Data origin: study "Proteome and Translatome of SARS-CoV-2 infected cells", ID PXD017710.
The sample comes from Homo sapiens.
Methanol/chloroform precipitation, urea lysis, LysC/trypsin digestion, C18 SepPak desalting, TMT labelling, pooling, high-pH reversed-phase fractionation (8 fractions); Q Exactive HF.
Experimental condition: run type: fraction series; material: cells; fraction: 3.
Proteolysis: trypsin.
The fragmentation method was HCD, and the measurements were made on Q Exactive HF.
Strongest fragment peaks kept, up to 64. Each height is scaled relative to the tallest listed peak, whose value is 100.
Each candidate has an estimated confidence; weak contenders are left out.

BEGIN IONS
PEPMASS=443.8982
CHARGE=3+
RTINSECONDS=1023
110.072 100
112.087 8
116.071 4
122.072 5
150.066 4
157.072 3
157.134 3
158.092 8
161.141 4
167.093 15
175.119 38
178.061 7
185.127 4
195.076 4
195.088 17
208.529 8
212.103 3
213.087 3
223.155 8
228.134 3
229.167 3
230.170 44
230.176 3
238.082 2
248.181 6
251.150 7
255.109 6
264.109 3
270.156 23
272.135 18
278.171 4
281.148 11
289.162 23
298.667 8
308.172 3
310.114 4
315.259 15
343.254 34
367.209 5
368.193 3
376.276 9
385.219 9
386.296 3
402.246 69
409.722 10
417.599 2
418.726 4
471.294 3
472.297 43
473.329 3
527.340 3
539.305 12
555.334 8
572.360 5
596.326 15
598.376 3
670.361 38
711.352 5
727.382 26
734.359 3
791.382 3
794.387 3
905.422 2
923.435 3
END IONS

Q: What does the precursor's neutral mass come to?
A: 1328.673 Da [(m/z − 1.00728) × 3].

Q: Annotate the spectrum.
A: y1 +R at 175.12, y2 +N at 289.16, y3 +L at 402.25, y4 +H at 539.31, y4 2+ at 270.16, y5 +G at 596.33, y5 2+ at 298.67, y6 +D at 711.35, b1 +(tmt)-L at 343.25, b2 +E at 472.30, b4 +M(ox)D at 734.36, b5 +G at 791.38, y1-NH3 at 158.09, y2-NH3 at 272.14, y3-NH3 at 385.22, y7-CH4SO at 794.39, y8-CH4SO at 923.44, b3-CH4SO at 555.33, b4-CH4SO at 670.36, b5-CH4SO at 727.38, a1 at 315.26, int GH-CO at 167.09, int GH at 195.09, int HL-CO at 223.16, int LN at 228.13, int HL at 251.15, int GHL at 308.17, int DGH at 310.11, immonium H at 110.07, immonium R-NH3 at 112.09, tag ion at 230.17

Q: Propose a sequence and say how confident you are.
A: (tmt)-LEM(ox)DGHLNR (firm, 99%)

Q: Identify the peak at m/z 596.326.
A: m/z 596.326: y5, the last 5 residues (GHLNR), charge 1+.

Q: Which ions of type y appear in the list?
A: y1, y2, y3, y4, y5 and y6.

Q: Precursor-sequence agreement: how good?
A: Calculated m/z 443.8976 implies an error of +1.3 ppm.